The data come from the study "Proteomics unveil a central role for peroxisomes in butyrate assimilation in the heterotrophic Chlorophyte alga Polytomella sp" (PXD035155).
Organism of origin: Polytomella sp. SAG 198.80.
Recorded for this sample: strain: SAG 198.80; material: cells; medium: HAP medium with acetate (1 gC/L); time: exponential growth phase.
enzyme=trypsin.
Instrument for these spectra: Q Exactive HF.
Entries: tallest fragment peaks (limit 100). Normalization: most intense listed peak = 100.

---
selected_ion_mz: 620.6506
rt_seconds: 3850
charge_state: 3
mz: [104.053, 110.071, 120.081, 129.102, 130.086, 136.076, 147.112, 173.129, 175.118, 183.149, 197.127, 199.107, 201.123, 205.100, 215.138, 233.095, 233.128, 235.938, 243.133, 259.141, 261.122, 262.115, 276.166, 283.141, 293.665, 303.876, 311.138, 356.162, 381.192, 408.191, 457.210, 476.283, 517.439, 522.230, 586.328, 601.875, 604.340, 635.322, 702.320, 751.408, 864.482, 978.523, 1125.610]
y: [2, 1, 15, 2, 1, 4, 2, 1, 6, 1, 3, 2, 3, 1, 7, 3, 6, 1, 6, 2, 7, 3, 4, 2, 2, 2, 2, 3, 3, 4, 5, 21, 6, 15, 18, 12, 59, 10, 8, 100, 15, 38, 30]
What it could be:
1. ELMTPYFNLFQSLTR, secure, 99%
Elemental formula: C86H130N20O24S
Error: +0.7 ppm
Neutral mass: 1858.930 Da
Order not shown by the fragments: E1-L2, M3-Y6, S12-L13
Ions assigned: {"imm M": 104.053, "imm F": 120.081, "imm Y": 136.076, "internal SL-CO": 173.129, "y1": 175.118, "internal TP": 199.107, "internal SL": 201.123, "internal MT-CO": 205.100, "a2": 215.138, "internal MT": 233.095, "internal PY-CO": 233.128, "b2": 243.133, "y2-NH3": 259.141, "internal PY": 261.122, "y2": 276.166, "internal YF-CO": 283.141, "y5-H2O++": 293.665, "internal YF": 311.138, "b3-H2O": 356.162, "internal PYF": 408.191, "b4-H2O": 457.210, "y4": 476.283, "internal PYFN": 522.230, "y5-H2O": 586.328, "y5": 604.340, "y6": 751.408, "y7": 864.482, "y8": 978.523, "y9": 1125.610}